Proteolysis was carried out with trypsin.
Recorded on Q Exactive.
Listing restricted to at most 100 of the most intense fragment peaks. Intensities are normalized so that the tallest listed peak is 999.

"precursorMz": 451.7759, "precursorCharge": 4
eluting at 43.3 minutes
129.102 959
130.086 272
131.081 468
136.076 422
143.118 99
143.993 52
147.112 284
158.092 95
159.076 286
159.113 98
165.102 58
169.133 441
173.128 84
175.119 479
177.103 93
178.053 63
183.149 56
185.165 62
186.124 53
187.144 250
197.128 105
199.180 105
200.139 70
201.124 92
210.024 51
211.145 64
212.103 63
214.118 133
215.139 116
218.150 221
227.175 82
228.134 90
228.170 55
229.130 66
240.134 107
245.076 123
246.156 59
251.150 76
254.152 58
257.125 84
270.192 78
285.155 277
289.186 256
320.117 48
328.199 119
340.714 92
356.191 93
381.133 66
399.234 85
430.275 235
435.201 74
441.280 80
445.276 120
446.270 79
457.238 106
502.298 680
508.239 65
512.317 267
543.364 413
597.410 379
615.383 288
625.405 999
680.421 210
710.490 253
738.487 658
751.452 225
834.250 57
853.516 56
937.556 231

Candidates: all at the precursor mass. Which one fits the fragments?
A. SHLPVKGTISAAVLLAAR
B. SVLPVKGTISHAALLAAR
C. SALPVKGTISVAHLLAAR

C

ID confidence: almost certain
Interpreted peaks:
* 131.081 = a2
* 158.092 = y1-NH3
* 159.076 = b2
* 175.119 = y1
* 229.130 = y2-NH3
* 246.156 = y2
* 254.152 = b3-H2O
* 340.714 = y6²⁺
* 430.275 = y4
* 446.270 = y13³⁺
* 543.364 = y5
* 680.421 = y6
* 751.452 = y7
* 937.556 = y9